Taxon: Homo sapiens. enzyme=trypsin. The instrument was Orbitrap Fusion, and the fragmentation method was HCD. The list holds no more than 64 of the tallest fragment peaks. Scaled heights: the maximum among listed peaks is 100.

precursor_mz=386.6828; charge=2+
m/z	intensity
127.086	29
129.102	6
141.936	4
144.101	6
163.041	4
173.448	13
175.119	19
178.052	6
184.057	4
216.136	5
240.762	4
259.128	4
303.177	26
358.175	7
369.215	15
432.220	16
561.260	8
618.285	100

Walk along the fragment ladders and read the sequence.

The precursor, m/z 386.6828 with charge state 2+, has neutral mass 771.351 Da.

Starting from water plus a proton (19.018), the y series reads from the C-terminus:
y1 175.119: +156.101 = R
y2 303.177: +128.058 = Q
y3 432.220: +129.043 = E
y4 561.260: +129.040 = E
y5 618.285: +57.025 = G
Spacing between the final y ion and MH+: 154.07 = possibly G + P

So far the sequence reads {154.07}GEEQR, with masses in place of the unread parts.

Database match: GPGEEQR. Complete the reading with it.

Gap 154.07 -> GP (154.074)
The whole peptide comes to 771.351 Da, against 771.351 measured.

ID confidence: confident
Peak identities:
y5: 618.285
a2: 127.086
y2: 303.177
y1: 175.119
y3: 432.220
y4: 561.260
y6 2+: 358.175